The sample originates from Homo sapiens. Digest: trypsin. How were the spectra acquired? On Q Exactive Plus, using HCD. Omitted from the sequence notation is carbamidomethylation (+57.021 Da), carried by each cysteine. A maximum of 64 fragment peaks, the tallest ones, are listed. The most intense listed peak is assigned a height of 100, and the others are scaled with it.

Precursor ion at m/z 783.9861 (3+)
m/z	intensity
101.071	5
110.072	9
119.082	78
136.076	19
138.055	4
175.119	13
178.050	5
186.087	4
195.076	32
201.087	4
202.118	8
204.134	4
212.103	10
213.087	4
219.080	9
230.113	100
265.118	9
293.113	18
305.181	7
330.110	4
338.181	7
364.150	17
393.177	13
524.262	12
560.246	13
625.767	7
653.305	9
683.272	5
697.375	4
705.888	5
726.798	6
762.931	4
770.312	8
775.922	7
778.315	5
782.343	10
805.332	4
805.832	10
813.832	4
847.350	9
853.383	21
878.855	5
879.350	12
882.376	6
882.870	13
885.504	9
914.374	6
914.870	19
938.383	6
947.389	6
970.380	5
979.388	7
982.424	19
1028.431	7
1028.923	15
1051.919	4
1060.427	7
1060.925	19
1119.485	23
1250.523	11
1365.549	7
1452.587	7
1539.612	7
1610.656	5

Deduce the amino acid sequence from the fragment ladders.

With a charge of 3+, the precursor at m/z 783.9861 amounts to 2348.936 Da as a neutral molecule.

With water plus a proton (19.018) as the starting point, the y ladder from the C-terminus reads:
y1 175.119: +156.101 = R
y2 338.181: +163.062 = Y
y3 524.262: +186.081 = W
y4 653.305: +129.043 = E
y5 782.343: +129.038 = E
y6 853.383: +71.040 = A
y7 982.424: +129.041 = E
y8 1119.485: +137.061 = H
y9 1250.523: +131.038 = M
y10 1365.549: +115.026 = a gap consistent with D
y11 1452.587: +87.038 = S
y12 1539.612: +87.025 = S
y13 1610.656: +71.044 = A
Remainder from the last y ion to MH+: 739.29 = a gap, left open

b ladder as read from the N-terminus, with a proton (1.007) as the base:
b2 230.113: +229.106 = a gap that could be Q + T
b3 393.177: +163.064 = Y

From b 393.177, y 1610.656 and the neutral mass: 347.12 = a gap, left open

Result: [gap 229.106]Y[gap 347.12]ASS[gap 115.026]MHEAEEWYR, incomplete where a mass is shown.

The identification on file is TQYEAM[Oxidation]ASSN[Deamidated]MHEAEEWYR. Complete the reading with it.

Gap 229.106 -> TQ (229.106)
Gap 347.12 -> EAM[Oxidation] (347.115)
Gap 115.026 -> N[Deamidated] (115.027)
The peptide's calculated mass is 2348.931 Da.

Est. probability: 99%
Peak annotations: 175.119 y1+, 338.181 y2+, 524.262 y3+, 653.305 y4+, 782.343 y5+, 853.383 y6+, 982.424 y7+, 1119.485 y8+, 560.246 y8++, 1250.523 y9+, 625.767 y9++, 1365.549 y10+, 683.272 y10++, 1452.587 y11+, 726.798 y11++, 1539.612 y12+, 770.312 y12++, 1610.656 y13+, 805.832 y13++, 879.350 y14++, 914.870 y15++, 979.388 y16++, 1060.925 y17++, 230.113 b2+, 393.177 b3+, 847.350 y14-CH4SO++, 882.870 y15-CH4SO++, 947.389 y16-CH4SO++, 970.380 y16-H2O++, 1028.923 y17-CH4SO++, 1051.919 y17-H2O++, 212.103 b2-H2O+, 213.087 b2-NH3+, 202.118 a2+, 778.315 p-NH3+++, 201.087 EA internal, 219.080 AM[Oxidation] internal, 265.118 YE-CO internal, 293.113 YE internal, 364.150 YEA internal, 101.071 imm Q, 110.072 imm H, 136.076 imm Y